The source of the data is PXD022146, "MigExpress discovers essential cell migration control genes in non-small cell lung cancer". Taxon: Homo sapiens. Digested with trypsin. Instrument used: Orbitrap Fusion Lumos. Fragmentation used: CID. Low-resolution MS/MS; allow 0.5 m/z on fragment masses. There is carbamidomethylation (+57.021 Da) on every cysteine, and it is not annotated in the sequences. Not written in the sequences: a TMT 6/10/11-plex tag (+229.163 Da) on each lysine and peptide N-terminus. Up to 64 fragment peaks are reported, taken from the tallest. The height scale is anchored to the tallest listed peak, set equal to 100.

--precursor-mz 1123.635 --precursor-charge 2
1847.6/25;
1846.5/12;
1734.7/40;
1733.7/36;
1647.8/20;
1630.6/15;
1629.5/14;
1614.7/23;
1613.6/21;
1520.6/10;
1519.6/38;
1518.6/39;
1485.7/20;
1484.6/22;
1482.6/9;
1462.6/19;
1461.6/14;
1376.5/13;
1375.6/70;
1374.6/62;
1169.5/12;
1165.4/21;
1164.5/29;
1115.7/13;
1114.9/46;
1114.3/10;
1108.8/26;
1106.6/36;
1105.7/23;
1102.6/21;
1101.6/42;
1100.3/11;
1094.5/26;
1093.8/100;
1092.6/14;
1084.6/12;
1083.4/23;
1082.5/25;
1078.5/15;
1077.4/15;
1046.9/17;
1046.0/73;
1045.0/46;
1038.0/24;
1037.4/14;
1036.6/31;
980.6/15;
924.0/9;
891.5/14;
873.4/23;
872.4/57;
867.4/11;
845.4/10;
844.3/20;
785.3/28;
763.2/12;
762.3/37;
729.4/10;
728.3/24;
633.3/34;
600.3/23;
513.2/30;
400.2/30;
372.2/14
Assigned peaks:
1374.6	y9
872.4	b7
1114.9	precursor-H2O²⁺
1734.7	y13+i
1518.6	y11
1519.6	y11+i
762.3	y4
1733.7	y13
633.3	y3
1036.6	b15²⁺
513.2	b3
400.2	b2
1164.5	y7
785.3	b6
1082.5	b9
728.3	b5
600.3	b4
1614.7	b13+i
1484.6	b12
1165.4	y7+i
1613.6	b13
1485.7	b12+i
844.3	a7
1077.4	y6
980.6	y15²⁺
372.2	a2
891.5	y5
1461.6	y10
763.2	y4+i
1169.5	b10
867.4	y13²⁺
729.4	b5+i
924.0	y14²⁺
Matches:
  GLLSQGSPLSWEETKR, probability 0.99
PTMs: only the fixed ones
Formula: C94[13C]8H166N24[15N]2O30
Calculated mass: 2245.2472 Da
Cleavages seen: 13 of 15
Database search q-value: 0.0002
Organism: Homo sapiens
Neutral mass: 2245.255 Da